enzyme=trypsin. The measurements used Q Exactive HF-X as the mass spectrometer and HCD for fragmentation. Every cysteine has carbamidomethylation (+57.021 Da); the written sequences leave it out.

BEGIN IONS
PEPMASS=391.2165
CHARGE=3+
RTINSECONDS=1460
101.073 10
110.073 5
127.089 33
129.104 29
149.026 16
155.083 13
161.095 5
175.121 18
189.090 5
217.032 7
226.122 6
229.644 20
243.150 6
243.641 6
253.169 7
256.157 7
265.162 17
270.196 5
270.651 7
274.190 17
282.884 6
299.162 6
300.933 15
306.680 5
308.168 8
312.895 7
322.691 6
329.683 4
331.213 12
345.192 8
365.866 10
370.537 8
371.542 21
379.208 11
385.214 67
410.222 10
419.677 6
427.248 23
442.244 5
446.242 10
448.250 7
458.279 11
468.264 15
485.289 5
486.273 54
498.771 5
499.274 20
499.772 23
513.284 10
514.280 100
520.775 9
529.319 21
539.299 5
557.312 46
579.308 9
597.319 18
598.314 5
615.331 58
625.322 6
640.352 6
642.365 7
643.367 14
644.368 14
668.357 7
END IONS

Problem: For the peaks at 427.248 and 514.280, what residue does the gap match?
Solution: Gap: 87.032 | Match: serine (S) | Residue mass: 87.032

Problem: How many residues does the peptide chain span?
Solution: Peptide length = 10 residues.

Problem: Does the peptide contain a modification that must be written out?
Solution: Yes, namely oxidation on H8.

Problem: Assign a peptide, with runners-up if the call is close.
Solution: IRDTATSH[Oxidation]VR [90%]

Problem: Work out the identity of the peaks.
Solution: imm(H) 110.073, b2-NH3++ 127.089, int. TS-CO 161.095, y1 175.121, int. TS 189.090, b4++ 243.641, b2-NH3 253.169, b2 270.196, y2 274.190, y5-H2O++ 299.162, y5++ 308.168, b6++ 329.683, parent-H2O+++ 385.214, y3-NH3 410.222, y3 427.248, a4 458.279, b4-H2O 468.264, b4 486.273, y4 514.280, y9-H2O++ 520.775, a5 529.319, b5-H2O 539.299, b5 557.312, y5-H2O 597.319, y5 615.331, b6-H2O 640.352, y6-H2O 668.357

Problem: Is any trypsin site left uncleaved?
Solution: 1, located after R2.